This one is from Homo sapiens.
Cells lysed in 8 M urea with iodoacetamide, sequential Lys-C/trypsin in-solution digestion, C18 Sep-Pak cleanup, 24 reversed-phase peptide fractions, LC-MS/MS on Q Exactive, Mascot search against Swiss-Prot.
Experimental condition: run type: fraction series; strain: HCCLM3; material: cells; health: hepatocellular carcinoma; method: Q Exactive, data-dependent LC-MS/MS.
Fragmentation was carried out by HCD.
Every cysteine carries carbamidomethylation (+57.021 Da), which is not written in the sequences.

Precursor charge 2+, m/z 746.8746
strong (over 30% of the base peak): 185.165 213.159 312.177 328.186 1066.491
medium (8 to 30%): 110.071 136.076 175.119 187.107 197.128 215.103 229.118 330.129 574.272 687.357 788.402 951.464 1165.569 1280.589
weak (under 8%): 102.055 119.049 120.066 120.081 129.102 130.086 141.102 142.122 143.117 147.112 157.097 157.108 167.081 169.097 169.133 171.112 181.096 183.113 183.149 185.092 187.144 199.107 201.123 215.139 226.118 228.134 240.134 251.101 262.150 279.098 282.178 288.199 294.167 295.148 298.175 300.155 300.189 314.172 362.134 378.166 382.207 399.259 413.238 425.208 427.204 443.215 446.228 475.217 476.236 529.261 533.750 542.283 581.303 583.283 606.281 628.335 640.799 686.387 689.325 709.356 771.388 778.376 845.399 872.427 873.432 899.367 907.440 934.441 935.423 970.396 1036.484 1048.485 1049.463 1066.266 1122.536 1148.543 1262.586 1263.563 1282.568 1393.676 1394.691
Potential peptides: {"VLDVDYTLFDHR": "99%"}
PTMs: none
Calculated mass: 1491.7358 Da
Backbone bonds with an ion: 11 of 11
Source protein: Ubiquitin-like domain-containing CTD phosphatase 1 (UBLCP1, Q8WVY7)
Protein positions: 141-152
Precursor neutral mass: 1491.735 Da
Stretches of unproven order: none
Explained peaks: 175.119 y1 | 312.177 y2 | 427.204 y3 | 574.272 y4 | 687.357 y5 | 788.402 y6 | 951.464 y7 | 476.236 y7^2 | 1066.491 y8 | 533.750 y8^2 | 1165.569 y9 | 583.283 y9^2 | 1280.589 y10 | 640.799 y10^2 | 1393.676 y11 | 213.159 b2 | 328.186 b3 | 542.283 b5 | 157.108 y1-H2O | 294.167 y2-H2O | 295.148 y2-NH3 | 934.441 y7-NH3 | 1048.485 y8-H2O | 1049.463 y8-NH3 | 1148.543 y9-NH3 | 1262.586 y10-H2O | 1263.563 y10-NH3 | 185.165 a2 | 300.189 a3 | 187.107 int(DV-CO) | 187.144 int(TL-CO) | 197.128 int(TL-H2O) | 201.123 int(LD-CO) | 215.103 int(DV) | 215.139 int(TL) | 229.118 int(LD) | 251.101 int(DY-CO) | 279.098 int(DY) | 330.129 int(DVD) | 378.166 int(VDY) | 443.215 int(LDVD) | 110.071 imm(H) | 120.081 imm(F) | 136.076 imm(Y) | 1394.691 y11 isotope